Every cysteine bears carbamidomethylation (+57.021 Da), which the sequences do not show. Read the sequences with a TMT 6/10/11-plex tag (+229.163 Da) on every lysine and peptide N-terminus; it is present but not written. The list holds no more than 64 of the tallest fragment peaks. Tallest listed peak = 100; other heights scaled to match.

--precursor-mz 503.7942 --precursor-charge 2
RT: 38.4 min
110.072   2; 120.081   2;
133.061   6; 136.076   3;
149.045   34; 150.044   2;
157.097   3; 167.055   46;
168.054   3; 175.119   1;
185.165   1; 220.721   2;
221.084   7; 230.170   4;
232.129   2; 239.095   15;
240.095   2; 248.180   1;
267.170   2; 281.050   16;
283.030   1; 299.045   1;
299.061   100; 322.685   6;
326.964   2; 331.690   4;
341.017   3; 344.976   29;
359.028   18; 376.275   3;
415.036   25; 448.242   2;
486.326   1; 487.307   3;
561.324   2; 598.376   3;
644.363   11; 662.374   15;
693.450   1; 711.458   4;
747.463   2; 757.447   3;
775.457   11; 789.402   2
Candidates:
1) M(ox)ALTLVGG (90%)
Elemental formula: C41[13C]4H80N9[15N]O13S; Explained intensity: 16%; Cleavages seen: 5 of 7; Protein's organism: Oceanidesulfovibrio marinus
What each peak is:
133.06	y2
230.17	tag ion
232.13	y3
448.24	b2
561.32	b3
598.38	b4-CH4SO
644.36	b4-H2O
662.37	b4
711.46	b5-CH4SO
747.46	a5
757.45	b5-H2O
775.46	b5

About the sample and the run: Species: Oceanidesulfovibrio marinus. The sample: run type: fraction series; strain: CS1; material: cells. The peptides come from proteins digested with trypsin. Recorded with HCD fragmentation (instrument: Q Exactive Plus).